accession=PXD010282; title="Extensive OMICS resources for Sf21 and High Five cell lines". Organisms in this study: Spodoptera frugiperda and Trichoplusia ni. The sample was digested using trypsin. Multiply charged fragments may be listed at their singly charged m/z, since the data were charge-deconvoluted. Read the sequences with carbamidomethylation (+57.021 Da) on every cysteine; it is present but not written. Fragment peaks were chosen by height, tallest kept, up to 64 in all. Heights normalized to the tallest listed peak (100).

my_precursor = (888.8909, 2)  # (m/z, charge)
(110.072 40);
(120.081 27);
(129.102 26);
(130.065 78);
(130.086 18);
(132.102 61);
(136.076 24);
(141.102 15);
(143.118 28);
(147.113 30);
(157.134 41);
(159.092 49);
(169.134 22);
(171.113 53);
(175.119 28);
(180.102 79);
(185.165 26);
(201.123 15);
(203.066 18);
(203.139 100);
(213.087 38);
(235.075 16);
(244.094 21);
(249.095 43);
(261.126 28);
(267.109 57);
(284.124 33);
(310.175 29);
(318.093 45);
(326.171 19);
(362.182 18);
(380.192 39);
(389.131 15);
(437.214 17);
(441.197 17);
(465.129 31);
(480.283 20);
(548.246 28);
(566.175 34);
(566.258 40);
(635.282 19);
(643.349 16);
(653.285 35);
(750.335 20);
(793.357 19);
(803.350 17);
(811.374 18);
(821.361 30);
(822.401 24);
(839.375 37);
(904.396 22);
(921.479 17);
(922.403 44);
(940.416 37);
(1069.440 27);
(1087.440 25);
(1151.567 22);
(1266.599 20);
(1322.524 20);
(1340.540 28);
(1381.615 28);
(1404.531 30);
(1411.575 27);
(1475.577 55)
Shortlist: {"EHLGESWTM(+15.99)SDDAVAI": "very strong"}
Elemental formula: C75H113N19O29S
Matched intensity: 54%
Cleavages seen: 11 of 15
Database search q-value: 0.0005
Species: Spodoptera frugiperda
Measured neutral mass: 1775.767 Da
What each peak is:
110.07  Imm-H
132.10  y1
143.12  int. LG-28
159.09  Imm-W
171.11  int. LG
203.07  int. SD
203.14  y2
235.08  int. M(+15.99)S
249.10  b2-18
267.11  b2
318.09  int. SDD
362.18  b3-18
380.19  b3
389.13  int. SDDA
437.21  b4
465.13  int. M(+15.99)SDD
548.25  b5-18
566.26  b5
635.28  b6-18
653.29  b6
811.37  a7
821.36  b7-18
839.38  b7
922.40  b8-18
940.42  b8
1069.44  b9-18
1340.54  b12-64
1404.53  b12
1411.58  b13-64
1475.58  b13